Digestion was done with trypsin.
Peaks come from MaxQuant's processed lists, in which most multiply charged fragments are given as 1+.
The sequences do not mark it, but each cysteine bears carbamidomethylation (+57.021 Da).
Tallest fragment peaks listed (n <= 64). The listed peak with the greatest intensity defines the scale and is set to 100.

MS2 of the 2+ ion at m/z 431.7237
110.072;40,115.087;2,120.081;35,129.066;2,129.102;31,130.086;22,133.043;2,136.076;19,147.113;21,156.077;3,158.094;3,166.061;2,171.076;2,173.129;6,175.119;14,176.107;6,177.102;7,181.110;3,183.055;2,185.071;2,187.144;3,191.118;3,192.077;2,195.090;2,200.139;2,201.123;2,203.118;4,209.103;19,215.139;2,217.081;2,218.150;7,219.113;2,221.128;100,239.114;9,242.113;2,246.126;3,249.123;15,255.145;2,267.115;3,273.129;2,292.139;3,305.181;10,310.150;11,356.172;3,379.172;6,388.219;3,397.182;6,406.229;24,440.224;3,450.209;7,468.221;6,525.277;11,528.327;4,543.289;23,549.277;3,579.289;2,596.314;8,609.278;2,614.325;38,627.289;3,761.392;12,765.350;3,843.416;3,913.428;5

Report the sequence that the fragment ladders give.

The neutral mass calculated from the precursor m/z 431.7237 and charge 2+ is 861.433 Da.

The y ions, taken from the C-terminus, build up from water plus a proton (19.018):
y1 147.113: +128.095 = K
y2 218.150: +71.037 = A
y3 305.181: +87.031 = S
y4 406.229: +101.048 = T
y5 543.289: +137.060 = H
y6 614.325: +71.036 = A
y7 761.392: +147.067 = F
Step from the last y ion to MH+: 101.05 = T

Matched peptide: TFAHTSAK. Calculated mass: 861.434 Da.

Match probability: 99%
Peak assignments: y1 = 147.113 | y2 = 218.150 | y3 = 305.181 | y4 = 406.229 | y5 = 543.289 | y6 = 614.325 | y7 = 761.392 | b2 = 249.123 | y1-H2O = 129.102 | y1-NH3 = 130.086 | y2-H2O = 200.139 | y2-NH3 = 201.123 | y4-H2O = 388.219 | y5-H2O = 525.277 | y6-H2O = 596.314 | b6-H2O = 627.289 | a2 = 221.128 | AH-CO internal = 181.110 | FA-CO internal = 191.118 | AH internal = 209.103 | FA internal = 219.113 | HT internal = 239.114 | AHT-H2O internal = 292.139 | AHT internal = 310.150 | FAH internal = 356.172 | AHTS internal = 397.182 | H immonium = 110.072 | F immonium = 120.081